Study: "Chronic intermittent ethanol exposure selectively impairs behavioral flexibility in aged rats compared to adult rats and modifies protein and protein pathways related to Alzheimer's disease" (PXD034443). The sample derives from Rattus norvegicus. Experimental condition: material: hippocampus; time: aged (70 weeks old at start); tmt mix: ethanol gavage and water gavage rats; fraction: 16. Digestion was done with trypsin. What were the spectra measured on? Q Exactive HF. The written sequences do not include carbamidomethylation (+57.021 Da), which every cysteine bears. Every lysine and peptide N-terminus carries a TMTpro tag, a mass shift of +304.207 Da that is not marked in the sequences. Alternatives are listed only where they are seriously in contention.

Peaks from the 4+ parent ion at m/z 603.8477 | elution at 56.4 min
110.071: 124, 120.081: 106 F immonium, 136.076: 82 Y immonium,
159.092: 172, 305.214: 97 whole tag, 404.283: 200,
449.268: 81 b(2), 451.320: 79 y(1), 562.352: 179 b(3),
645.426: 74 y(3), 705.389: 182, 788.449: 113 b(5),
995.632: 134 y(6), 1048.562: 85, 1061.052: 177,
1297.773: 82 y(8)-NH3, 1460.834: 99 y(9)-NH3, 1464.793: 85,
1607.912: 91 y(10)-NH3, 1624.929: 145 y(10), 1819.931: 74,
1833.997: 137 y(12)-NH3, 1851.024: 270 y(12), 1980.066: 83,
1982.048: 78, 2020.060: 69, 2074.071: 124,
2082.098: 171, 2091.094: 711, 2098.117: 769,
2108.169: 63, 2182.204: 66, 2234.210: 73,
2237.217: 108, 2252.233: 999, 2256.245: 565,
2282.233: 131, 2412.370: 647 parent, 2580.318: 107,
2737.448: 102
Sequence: GSLPEFYYRPPRPPK (90%)
Modified residues: only the fixed ones; Explained intensity: 31%; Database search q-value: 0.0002; Species: Rattus norvegicus; Order not shown by the fragments: G1-S2, P4-E5, F6-R9, P10-R12